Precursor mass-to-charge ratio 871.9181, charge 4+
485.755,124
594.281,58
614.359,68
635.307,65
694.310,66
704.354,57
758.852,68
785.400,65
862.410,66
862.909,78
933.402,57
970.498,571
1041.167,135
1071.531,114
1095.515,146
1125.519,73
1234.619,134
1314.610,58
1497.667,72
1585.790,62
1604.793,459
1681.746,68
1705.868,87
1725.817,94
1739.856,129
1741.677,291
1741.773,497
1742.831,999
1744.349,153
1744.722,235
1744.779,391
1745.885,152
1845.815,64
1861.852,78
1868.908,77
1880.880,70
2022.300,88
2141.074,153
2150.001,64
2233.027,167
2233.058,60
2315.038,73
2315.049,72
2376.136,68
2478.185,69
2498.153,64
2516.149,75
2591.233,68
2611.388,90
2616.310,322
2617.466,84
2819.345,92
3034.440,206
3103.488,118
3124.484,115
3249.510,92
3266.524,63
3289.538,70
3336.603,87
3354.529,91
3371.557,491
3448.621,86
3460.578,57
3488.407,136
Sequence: ISYSTDNINTSKYEYTPTATYTPSGDQKPNK
Match probability: 90%
Mods: none | Elemental formula: C152H230N38O56 | Monoisotopic mass: 3483.6318 Da | Explained intensity: 48% | Bonds covered: 14 of 30 | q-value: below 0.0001 | Protein's organism: Chryseobacterium nematophagum | Order not fixed by the main ion series: T5-I8, N9-T10, S11-E14, P17-A19, P23-D26, Q27-K31
Matched peaks: 485.76 y9 2+ | 614.36 y5 | 635.31 internal PTATYT | 970.50 y9 | 1041.17 y28 3+ | 1071.53 y10 | 1095.52 y29 3+ | 1234.62 y11 | 1604.79 y15 | 1705.87 y16 | 1742.83 precursor 2+ | 1868.91 y17 | 1880.88 b16 | 2150.00 b19 | 2233.03 b20-H2O | 2376.14 y21 | 2498.15 b22-NH3 | 2591.23 y23 | 3034.44 y27 | 3103.49 y28-H2O | 3266.52 y29-H2O | 3354.53 y30-NH3 | 3371.56 y30

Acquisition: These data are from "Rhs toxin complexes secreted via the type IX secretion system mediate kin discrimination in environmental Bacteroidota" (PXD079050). The sample was sourced from Chryseobacterium nematophagum. The sample: material: culture supernatant (secreted proteins); time: overnight culture; extract: TCA precipitation. Digestion enzyme: trypsin. Instrument | timsTOF HT.